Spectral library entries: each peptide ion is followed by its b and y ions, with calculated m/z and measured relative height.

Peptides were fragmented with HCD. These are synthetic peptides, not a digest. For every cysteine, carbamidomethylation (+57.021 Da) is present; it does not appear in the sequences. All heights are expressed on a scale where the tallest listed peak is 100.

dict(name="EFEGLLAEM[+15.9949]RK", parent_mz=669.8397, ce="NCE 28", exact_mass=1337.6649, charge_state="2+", mz_values=np.array([763.413, 650.329, 933.519, 531.784, 605.318, 1062.561, 467.263, 579.292, 277.118, 450.249, 576.266, 876.497, 463.182, 406.161, 689.350, 438.752, 382.210, 147.113, 303.214, 1192.567]), intensity_values=np.array([100, 94, 63, 53, 44, 39, 37, 36, 32, 24, 22, 19, 14, 11, 10, 8, 7, 3, 3, 3]), label=["y6", "y5", "y8", "y9^2", "y10^2", "y9", "y8^2", "y4", "b2", "y3", "b5", "y7", "b4", "b3", "b6", "y7^2", "y6^2", "y1", "y2", "b10"])

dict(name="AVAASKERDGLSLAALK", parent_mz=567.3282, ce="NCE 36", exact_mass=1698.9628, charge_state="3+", mz_values=np.array([765.436, 171.113, 694.399, 729.917, 147.113, 260.197, 242.150, 331.234, 586.835, 402.271, 650.883, 602.387, 685.375, 772.493, 814.970, 928.485, 313.187, 464.746, 515.355, 593.315, 649.857, 720.894, 1172.663, 522.314, 657.357, 887.520, 1043.621, 329.182, 400.219]), intensity_values=np.array([100, 71, 37, 37, 36, 29, 28, 17, 13, 11, 11, 6, 6, 4, 4, 4, 3, 3, 3, 3, 3, 3, 3, 2, 2, 2, 2, 1, 1]), label=["y15^2", "b2", "y13^2", "y14^2", "y1", "y2", "b3", "y3", "y11^2", "y4", "y12^2", "y6", "b14^2", "y8", "y16^2", "b9", "b4", "b9^2", "y5", "b12^2", "b13^2", "b15^2", "y11", "y10^2", "b7", "y9", "y10", "b7^2", "b5"])

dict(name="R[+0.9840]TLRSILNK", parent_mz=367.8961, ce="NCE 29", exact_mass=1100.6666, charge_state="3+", mz_values=np.array([472.798, 422.274, 261.156, 374.240, 147.113, 365.732, 574.356, 478.288, 487.324, 843.541]), intensity_values=np.array([100, 95, 44, 44, 37, 25, 8, 3, 2, 2]), label=["y8^2", "y7^2", "y2", "y3", "y1", "y6^2", "y5", "b8^2", "y4", "y7"])

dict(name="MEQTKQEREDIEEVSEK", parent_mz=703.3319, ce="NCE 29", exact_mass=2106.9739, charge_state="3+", mz_values=np.array([924.453, 860.423, 809.900, 745.852, 261.090, 988.974, 823.870, 638.285, 617.302, 746.350, 147.113, 363.187, 462.256, 833.425, 389.149, 759.349, 873.404, 681.823, 694.827, 916.920, 981.441, 720.341, 276.155, 490.197, 591.298]), intensity_values=np.array([100, 94, 53, 44, 42, 42, 39, 36, 31, 29, 27, 27, 24, 24, 18, 18, 17, 16, 14, 13, 10, 7, 6, 5, 5]), label=["y15^2", "y14^2", "y13^2", "y12^2", "b2", "y16^2", "b13^2", "b10^2", "y10^2", "b6", "y1", "y3", "y4", "y7", "b3", "b12^2", "b14^2", "y11^2", "b11^2", "b15^2", "b16^2", "y6", "y2", "b4", "y5"])

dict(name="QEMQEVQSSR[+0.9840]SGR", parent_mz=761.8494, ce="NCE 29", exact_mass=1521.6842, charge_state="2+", mz_values=np.array([778.380, 258.108, 650.322, 877.449, 389.149, 1006.491, 319.172, 1265.590, 1134.550, 563.290, 745.319, 232.140, 633.299, 646.250, 476.258, 517.208, 175.119, 567.779]), intensity_values=np.array([100, 76, 62, 60, 59, 48, 43, 30, 27, 22, 19, 16, 16, 14, 11, 4, 3, 3]), label=["y7", "b2", "y6", "y8", "b3", "y9", "y3", "y11", "y10", "y5", "b6", "y2", "y11^2", "b5", "y4", "b4", "y1", "y10^2"])

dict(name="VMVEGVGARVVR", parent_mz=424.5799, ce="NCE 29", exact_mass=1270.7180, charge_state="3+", mz_values=np.array([521.312, 586.832, 471.778, 407.256, 231.116, 175.119]), intensity_values=np.array([100, 44, 32, 24, 12, 8]), label=["y10^2", "y11^2", "y9^2", "y8^2", "b2", "y1"])

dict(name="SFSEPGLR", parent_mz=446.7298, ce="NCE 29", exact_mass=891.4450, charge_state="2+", mz_values=np.array([658.352, 442.277, 235.108, 571.320, 221.642, 175.119, 322.140, 345.224]), intensity_values=np.array([100, 67, 23, 11, 7, 5, 5, 1]), label=["y6", "y4", "b2", "y5", "y4^2", "y1", "b3", "y3"])

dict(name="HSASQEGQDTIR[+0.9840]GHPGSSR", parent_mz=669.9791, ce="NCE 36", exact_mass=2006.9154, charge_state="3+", mz_values=np.array([503.257, 697.338, 225.098, 935.936, 892.420, 940.375, 406.204, 854.423, 1041.423, 349.183, 511.226, 175.119, 296.135, 534.781, 825.349, 856.901, 320.662, 521.215, 684.834, 749.356, 1154.507, 383.167, 656.324, 252.132, 262.151, 813.385, 967.507, 1068.554, 427.715, 470.691]), intensity_values=np.array([100, 69, 35, 15, 10, 10, 9, 9, 9, 8, 8, 7, 6, 6, 6, 6, 4, 4, 4, 4, 4, 3, 3, 2, 2, 2, 2, 2, 1, 1]), label=["y5", "y7", "b2", "y18^2", "y17^2", "b9", "y4", "y8", "b10", "y3", "b5", "y1", "b3", "y10^2", "b8", "y16^2", "y6^2", "b10^2", "y13^2", "y14^2", "b11", "b4", "y12^2", "y5^2", "y2", "y15^2", "y9", "y10", "y8^2", "b9^2"])

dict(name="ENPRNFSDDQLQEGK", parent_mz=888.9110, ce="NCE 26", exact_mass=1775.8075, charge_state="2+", mz_values=np.array([767.368, 824.390, 1075.444, 817.405, 960.417, 204.134, 702.378, 1573.688, 333.177, 1444.645, 1203.503, 461.235, 787.348, 1316.587, 147.113]), intensity_values=np.array([100, 87, 83, 77, 68, 62, 62, 50, 47, 47, 38, 30, 21, 19, 12]), label=["y13^2", "y14^2", "b9", "y7", "b8", "y2", "y6", "b13", "y3", "b12", "b10", "y4", "b13^2", "b11", "y1"])

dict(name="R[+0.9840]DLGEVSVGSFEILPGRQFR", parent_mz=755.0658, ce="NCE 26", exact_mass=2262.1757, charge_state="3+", mz_values=np.array([796.931, 846.465, 939.497, 703.881, 753.415, 910.986, 996.039, 1053.553, 386.203, 273.119, 675.370, 631.854, 380.714, 572.267, 493.798, 1045.039]), intensity_values=np.array([100, 78, 69, 39, 22, 21, 21, 11, 7, 6, 4, 3, 2, 2, 1, 1]), label=["y14^2", "y15^2", "y17^2", "y12^2", "y13^2", "y16^2", "y18^2", "y19^2", "b3", "b2", "y11^2", "y10^2", "y6^2", "b5", "y8^2", "b19^2"])

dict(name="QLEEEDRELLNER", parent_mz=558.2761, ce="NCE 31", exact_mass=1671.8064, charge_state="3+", mz_values=np.array([716.339, 651.818, 587.297, 522.775, 531.289, 465.262, 772.881, 418.204, 175.119, 644.373, 242.150, 304.162, 266.148, 371.193]), intensity_values=np.array([100, 64, 40, 35, 20, 19, 19, 16, 8, 6, 3, 3, 1, 1]), label=["y11^2", "y10^2", "y9^2", "y8^2", "y4", "y7^2", "y12^2", "y3", "y1", "y5", "b2", "y2", "y4^2", "b3"])

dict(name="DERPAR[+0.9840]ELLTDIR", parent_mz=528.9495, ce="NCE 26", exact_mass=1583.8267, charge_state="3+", mz_values=np.array([504.278, 617.362, 288.203, 855.396, 730.446, 428.201, 403.230, 968.480, 859.488, 484.743, 309.184, 363.680, 569.268, 401.178, 726.353, 245.077, 541.285, 252.642, 670.886, 175.119, 365.727, 591.809, 430.248, 592.835]), intensity_values=np.array([100, 86, 55, 36, 23, 19, 18, 16, 15, 12, 11, 11, 11, 10, 9, 5, 5, 4, 4, 3, 3, 2, 1, 1]), label=["y4", "y5", "y2", "b7", "y6", "b7^2", "y3", "b8", "y7", "b8^2", "y5^2", "b6^2", "b5", "b3", "b6", "b2", "b9^2", "y4^2", "y11^2", "y1", "y6^2", "b10^2", "y7^2", "y10^2"])

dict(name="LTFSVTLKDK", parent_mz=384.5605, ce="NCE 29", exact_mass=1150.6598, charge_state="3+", mz_values=np.array([790.467, 604.366, 703.435, 390.235, 215.139, 469.271, 262.140, 503.319, 395.737, 147.113, 352.221, 519.795, 302.687, 937.535, 449.239]), intensity_values=np.array([100, 65, 41, 25, 20, 20, 18, 18, 9, 7, 6, 6, 5, 2, 1]), label=["y7", "y5", "y6", "y3", "b2", "y8^2", "y2", "y4", "y7^2", "y1", "y6^2", "y9^2", "y5^2", "y8", "b4"])